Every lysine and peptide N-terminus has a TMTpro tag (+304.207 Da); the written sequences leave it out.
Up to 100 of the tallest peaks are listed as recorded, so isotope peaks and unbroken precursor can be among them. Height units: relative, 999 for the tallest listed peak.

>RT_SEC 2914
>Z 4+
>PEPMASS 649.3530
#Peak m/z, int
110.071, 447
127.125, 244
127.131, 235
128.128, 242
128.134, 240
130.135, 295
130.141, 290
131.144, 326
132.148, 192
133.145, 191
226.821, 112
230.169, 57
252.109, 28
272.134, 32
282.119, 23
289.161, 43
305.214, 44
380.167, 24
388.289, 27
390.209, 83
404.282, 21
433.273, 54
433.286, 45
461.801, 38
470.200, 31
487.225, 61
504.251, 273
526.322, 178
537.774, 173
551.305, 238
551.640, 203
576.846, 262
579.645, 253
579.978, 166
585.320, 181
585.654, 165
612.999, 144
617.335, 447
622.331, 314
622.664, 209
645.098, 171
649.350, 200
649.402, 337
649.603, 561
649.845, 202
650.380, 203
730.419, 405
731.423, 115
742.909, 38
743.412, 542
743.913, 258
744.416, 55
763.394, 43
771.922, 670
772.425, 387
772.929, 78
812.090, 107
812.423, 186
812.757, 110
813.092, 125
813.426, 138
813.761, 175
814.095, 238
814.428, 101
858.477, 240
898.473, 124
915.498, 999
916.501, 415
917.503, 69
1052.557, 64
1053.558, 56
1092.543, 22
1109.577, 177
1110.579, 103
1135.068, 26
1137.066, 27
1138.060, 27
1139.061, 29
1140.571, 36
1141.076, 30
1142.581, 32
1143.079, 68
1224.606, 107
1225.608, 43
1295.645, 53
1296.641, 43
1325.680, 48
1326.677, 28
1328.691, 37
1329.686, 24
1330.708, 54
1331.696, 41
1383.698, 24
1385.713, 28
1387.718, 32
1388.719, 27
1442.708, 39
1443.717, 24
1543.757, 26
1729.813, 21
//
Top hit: QKGETFADGHGQLLNTNR
Assignment confidence: very strong, 99%
Other contenders: none in contention
Elemental formula: C99[13C]14H182N30[15N]4O35; Mass error: -1.1 ppm; Cleavages seen: 16 of 17; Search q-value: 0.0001; Neutral mass: 2593.383 Da; Order taken from the database: N17-R18
Identified fragments: 110.071 immonium H, 127.125 reporter ion, 127.131 reporter ion, 128.128 reporter ion, 128.134 reporter ion, 130.135 reporter ion, 130.141 reporter ion, 131.144 reporter ion, 132.148 reporter ion, 133.145 reporter ion, 252.109 int(GHG), 272.134 y2-NH3, 289.161 y2, 305.214 cleaved tag, 380.167 int(GHGQ), 390.209 y3, 433.273 b1, 433.286 b2^2+, 461.801 b3^2+, 487.225 y4-NH3, 504.251 y4, 526.322 b4^2+, 576.846 b5^2+, 579.645 b11^3+, 579.978 b11^3+ M+1, 617.335 y5, 622.331 b12^3+, 622.664 b12^3+ M+1, 645.098 precursor-NH3^4+, 649.350 precursor^4+, 649.603 precursor^4+ M+1, 730.419 y6, 731.423 y6 M+1, 743.412 b8^2+, 743.913 b8^2+ M+1, 744.416 b8^2+ M+2, 771.922 b9^2+, 772.425 b9^2+ M+1, 772.929 b9^2+ M+2, 858.477 y7, 898.473 y8-NH3, 915.498 y8, 916.501 y8 M+1, 917.503 y8 M+2, 1052.557 y9, 1053.558 y9 M+1, 1092.543 y10-NH3, 1109.577 y10, 1110.579 y10 M+1, 1224.606 y11, 1225.608 y11 M+1, 1295.645 y12, 1296.641 y12 M+1, 1442.708 y13, 1443.717 y13 M+1, 1543.757 y14, 1729.813 y16

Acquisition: The protein sample was treated with trypsin for digestion. Which instrument? Orbitrap Fusion Lumos.